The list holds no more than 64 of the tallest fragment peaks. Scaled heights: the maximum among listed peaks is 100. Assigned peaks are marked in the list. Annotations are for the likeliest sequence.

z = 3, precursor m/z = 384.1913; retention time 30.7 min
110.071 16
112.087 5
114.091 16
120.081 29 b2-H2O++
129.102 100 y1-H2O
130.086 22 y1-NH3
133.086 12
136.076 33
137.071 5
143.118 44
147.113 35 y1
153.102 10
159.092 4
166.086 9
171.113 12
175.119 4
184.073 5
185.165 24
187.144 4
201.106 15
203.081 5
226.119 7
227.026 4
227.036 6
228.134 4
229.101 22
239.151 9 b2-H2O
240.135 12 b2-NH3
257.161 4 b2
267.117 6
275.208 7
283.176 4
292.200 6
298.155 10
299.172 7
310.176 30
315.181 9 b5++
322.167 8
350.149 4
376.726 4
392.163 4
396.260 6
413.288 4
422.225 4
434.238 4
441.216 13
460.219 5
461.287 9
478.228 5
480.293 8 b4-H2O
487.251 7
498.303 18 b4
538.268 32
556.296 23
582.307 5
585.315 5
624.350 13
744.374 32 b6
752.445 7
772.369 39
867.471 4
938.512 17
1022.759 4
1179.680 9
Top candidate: KQLQMDEMK (99%)
Mods: none; Molecular formula: C47H83N13O16S2; Theoretical neutral mass: 1149.5522 Da; Mass error: -0.1 ppm; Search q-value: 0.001; Taxon: Homo sapiens; Precursor neutral mass: 1149.552 Da
Probable second peptide in the scan: LVADKYWKK, 3+, precursor 384.23. Ions: 275.208 -> y2; 461.287 -> y3; 624.350 -> y4; 752.445 -> y5; 867.471 -> y6; 938.512 -> y7

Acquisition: Organism(s): Homo sapiens. Conditions of this sample: material: lung tumor tissue; clinical group: non-small cell lung carcinoma; extract: MHC class I immunoprecipitation (W6/32), eluted peptides. Digestion: none; peptides measured without protease treatment. The spectra were recorded on orbitrap.